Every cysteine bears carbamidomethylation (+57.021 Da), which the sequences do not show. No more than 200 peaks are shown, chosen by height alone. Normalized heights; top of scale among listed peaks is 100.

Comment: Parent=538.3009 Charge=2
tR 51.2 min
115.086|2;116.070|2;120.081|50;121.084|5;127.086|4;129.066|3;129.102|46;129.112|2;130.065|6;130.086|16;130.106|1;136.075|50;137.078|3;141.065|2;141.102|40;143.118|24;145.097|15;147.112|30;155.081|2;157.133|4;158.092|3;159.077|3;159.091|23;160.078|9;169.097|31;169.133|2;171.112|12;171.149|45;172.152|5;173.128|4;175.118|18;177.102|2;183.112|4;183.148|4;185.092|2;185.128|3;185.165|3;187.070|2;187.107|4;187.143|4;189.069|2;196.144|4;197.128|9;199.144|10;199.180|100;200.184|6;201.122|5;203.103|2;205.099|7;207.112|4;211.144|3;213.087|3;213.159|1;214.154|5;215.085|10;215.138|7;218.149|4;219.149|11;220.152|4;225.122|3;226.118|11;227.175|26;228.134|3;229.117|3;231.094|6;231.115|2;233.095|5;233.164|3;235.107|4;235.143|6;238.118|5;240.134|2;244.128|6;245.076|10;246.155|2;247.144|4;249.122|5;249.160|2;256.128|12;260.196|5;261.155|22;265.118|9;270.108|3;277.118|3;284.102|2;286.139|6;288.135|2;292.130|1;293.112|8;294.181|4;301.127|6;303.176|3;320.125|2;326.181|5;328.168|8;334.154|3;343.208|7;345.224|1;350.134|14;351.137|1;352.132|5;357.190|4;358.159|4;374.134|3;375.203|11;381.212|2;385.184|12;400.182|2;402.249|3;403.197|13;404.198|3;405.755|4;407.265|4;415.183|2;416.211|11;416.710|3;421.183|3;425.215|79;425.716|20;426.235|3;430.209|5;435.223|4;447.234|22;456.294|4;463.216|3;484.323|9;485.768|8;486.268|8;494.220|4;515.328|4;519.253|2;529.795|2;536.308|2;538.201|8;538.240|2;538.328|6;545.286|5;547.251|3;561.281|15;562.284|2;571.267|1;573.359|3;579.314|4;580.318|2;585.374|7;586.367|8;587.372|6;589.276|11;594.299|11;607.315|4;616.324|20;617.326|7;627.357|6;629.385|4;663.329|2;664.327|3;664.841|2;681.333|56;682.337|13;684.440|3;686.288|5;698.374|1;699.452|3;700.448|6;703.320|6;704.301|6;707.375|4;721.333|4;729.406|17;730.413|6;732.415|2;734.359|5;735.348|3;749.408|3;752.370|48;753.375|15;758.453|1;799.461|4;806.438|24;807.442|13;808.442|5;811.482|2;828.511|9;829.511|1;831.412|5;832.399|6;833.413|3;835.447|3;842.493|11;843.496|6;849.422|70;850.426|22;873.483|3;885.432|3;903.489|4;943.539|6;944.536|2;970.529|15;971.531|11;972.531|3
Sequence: ILPASFWNK [almost certain]
PTMs: none | Mass error: +1.0 ppm | Matched intensity: 50% | Bonds covered: 7 of 8 | Species: Phaeodactylum tricornutum | Order taken from the database: none
Peak assignments: 199.180: a2 | 425.215: y7(2+) | 849.422: y7 | 681.333: y5 | 120.081: F immonium | 752.370: y6 | 129.102: y1-H2O | 141.102: int(PA-CO) | 169.097: int(PA) | 147.112: y1 | 227.175: b2 | 159.091: W immonium | 850.426: y7 M+1 | 447.234: y3 | 261.155: y2 | 425.716: y7(2+) M+1 | 130.086: y1-NH3 | 753.375: y6 M+1 | 403.197: int(PASF) | 682.337: y5 M+1 | 256.128: int(PAS) | 589.276: int(PASFW) | 416.211: y7-H2O(2+) | 594.299: y4 | 301.127: int(WN) | 703.320: int(PASFWN) | 200.184: a2 M+1 | 244.128: y2-NH3 | 832.399: y7-NH3 | 238.118: int(PAS-H2O) | 121.084: F immonium M+1 | 831.412: y7-H2O | 430.209: y3-NH3 | 734.359: y6-H2O | 183.148: int(LP-CO) | 235.107: int(SF) | 207.112: int(SF-CO) | 404.198: int(PASF) M+1 | 211.144: int(LP) | 334.154: int(FW) | 735.348: y6-NH3 | 421.183: int(SFW) | 416.710: y7-H2O(2+) M+1 | 159.077: int(AS) | 663.329: y5-H2O | 141.065: int(AS-H2O)

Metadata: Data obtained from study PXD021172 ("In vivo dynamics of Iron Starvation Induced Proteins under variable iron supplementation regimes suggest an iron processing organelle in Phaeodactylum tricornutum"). The sample was obtained from Phaeodactylum tricornutum. Sample details: material: cells. Protease: trypsin. For these measurements the instrument was Q Exactive Plus.